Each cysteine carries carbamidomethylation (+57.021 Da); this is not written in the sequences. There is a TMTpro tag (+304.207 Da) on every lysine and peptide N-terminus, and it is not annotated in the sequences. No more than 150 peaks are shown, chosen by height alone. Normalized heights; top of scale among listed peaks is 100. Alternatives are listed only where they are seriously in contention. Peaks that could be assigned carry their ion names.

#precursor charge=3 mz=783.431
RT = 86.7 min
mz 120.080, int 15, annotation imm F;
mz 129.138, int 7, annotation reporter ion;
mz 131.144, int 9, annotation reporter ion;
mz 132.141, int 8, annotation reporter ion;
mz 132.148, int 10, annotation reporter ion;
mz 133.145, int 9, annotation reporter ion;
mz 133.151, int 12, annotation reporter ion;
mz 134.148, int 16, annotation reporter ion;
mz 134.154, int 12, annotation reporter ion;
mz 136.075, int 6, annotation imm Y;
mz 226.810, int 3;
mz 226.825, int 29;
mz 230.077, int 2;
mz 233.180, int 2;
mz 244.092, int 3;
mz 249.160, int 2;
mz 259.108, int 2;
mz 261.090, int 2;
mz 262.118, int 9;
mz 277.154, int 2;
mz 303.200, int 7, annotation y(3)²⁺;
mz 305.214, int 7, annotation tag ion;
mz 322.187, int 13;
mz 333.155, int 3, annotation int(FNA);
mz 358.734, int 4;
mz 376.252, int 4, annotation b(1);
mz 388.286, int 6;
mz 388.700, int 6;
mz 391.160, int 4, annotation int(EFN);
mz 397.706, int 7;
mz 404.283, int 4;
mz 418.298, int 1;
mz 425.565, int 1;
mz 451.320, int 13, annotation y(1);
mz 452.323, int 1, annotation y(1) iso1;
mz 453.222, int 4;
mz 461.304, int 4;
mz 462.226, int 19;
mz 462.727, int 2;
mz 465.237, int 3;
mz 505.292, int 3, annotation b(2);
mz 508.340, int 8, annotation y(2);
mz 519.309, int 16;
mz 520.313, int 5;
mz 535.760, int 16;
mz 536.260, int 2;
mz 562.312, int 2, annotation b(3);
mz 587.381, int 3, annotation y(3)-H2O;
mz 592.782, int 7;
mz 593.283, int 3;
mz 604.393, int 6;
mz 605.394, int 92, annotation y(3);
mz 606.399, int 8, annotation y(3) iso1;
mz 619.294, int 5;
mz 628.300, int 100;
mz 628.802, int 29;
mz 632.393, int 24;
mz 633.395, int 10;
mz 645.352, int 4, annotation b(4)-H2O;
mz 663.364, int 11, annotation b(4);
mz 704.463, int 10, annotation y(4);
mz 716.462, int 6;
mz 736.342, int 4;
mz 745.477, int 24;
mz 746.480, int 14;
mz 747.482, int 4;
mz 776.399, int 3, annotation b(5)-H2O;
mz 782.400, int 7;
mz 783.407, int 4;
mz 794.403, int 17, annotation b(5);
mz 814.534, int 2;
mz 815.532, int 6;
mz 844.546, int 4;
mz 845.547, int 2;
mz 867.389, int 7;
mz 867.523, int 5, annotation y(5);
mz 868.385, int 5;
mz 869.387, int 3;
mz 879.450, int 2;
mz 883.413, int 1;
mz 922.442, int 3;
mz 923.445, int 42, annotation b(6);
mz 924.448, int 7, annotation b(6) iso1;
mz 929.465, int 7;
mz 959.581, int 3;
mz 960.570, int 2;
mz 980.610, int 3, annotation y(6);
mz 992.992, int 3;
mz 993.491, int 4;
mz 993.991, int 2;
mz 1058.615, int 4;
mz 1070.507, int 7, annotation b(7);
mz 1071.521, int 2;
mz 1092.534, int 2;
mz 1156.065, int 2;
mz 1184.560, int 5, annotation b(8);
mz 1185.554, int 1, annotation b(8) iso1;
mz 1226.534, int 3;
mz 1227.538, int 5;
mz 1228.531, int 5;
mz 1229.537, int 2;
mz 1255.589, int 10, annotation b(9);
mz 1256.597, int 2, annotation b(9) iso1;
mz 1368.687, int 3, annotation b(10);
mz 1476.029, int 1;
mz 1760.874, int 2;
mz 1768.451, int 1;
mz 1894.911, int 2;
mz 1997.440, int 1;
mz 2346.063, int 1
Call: AEGTMEFNALLYVPGK
Confidence in the match: confident, 99%
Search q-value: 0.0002; Protein match: Chaperone protein HtpG (htpG, P61184); Residues whose order the peaks leave open: none

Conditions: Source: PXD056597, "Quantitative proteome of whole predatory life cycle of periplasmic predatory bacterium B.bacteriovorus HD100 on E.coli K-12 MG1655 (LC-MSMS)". The sample analysed here came from Bdellovibrio bacteriovorus HD100. Experimental condition: strain: HD100 and K-12 MG1655; material: cell pellet; genotype: wild type; medium: Ca/HEPES buffer. Digestion protease: trypsin. Source instrument: Orbitrap Fusion Lumos.